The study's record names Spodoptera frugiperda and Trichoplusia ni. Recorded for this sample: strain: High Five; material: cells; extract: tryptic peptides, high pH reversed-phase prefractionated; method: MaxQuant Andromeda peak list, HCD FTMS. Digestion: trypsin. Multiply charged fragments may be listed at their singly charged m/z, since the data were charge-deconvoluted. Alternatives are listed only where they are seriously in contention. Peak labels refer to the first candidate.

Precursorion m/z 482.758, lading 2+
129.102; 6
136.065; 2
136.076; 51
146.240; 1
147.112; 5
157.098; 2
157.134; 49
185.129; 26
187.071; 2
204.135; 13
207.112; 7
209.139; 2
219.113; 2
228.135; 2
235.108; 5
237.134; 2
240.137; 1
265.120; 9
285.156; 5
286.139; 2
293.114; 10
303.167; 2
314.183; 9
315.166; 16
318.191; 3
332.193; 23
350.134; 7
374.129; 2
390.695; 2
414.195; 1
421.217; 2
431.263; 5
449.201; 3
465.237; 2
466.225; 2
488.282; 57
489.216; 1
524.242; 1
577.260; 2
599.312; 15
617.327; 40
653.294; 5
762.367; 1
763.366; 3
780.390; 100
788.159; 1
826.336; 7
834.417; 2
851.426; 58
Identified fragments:
147.112,y1
204.135,y2
332.193,y3
431.263,y4
488.282,y5
617.327,y6
780.390,y7
390.695,y7^2+
851.426,y8
185.129,b2
129.102,y1-H2O
314.183,y3-H2O
315.166,y3-NH3
599.312,y6-H2O
763.366,y7-NH3
157.134,a2
157.098,int(GV)
187.071,int(EG)
207.112,int(AY-CO)
228.135,int(VQ)
235.108,int(AY)
265.120,int(YE-CO)
285.156,int(GVQ)
286.139,int(EGV)
293.114,int(YE)
350.134,int(YEG)
449.201,int(YEGV)
136.076,immonium Y
Suggested sequence: LAYEGVQGK, 99%
PTMs: none | Share of listed intensity explained: 92% | Backbone bonds with an ion: 8 of 8 | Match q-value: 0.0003 | Protein: DNA-directed RNA polymerase subunit (LOC113498815, A0A7E5W2L6) | Location: 353-361 | Protein's organism: Trichoplusia ni